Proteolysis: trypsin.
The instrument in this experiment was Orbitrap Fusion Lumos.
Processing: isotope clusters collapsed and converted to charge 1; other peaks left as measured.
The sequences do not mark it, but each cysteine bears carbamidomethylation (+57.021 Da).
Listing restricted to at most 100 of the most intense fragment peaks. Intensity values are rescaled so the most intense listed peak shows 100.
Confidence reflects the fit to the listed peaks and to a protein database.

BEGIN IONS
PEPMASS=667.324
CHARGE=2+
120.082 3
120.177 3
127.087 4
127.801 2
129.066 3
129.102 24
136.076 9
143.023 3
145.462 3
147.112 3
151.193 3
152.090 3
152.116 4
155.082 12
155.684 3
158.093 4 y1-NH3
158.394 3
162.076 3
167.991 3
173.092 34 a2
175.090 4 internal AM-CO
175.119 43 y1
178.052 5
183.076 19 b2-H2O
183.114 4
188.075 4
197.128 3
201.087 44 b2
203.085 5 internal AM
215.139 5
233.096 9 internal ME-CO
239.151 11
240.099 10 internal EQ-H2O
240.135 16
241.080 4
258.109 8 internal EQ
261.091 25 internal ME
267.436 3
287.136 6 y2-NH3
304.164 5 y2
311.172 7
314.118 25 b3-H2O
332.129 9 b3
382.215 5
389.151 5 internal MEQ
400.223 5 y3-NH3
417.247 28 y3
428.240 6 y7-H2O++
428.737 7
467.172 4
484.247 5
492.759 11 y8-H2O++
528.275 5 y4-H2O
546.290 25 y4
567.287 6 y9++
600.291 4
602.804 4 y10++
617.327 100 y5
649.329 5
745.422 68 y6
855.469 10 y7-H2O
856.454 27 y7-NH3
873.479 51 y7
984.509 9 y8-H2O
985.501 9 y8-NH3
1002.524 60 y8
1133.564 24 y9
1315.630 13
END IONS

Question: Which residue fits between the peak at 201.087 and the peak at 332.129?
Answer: The peaks are 131.042 apart, matching methionine (M) with residue mass 131.040.

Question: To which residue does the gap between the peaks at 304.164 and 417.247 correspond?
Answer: The step is 113.083; leucine or isoleucine (L/I) has residue mass 113.084 and matches it.

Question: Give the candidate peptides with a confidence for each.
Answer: EAMEQKAELER
Estimated confidence: almost certain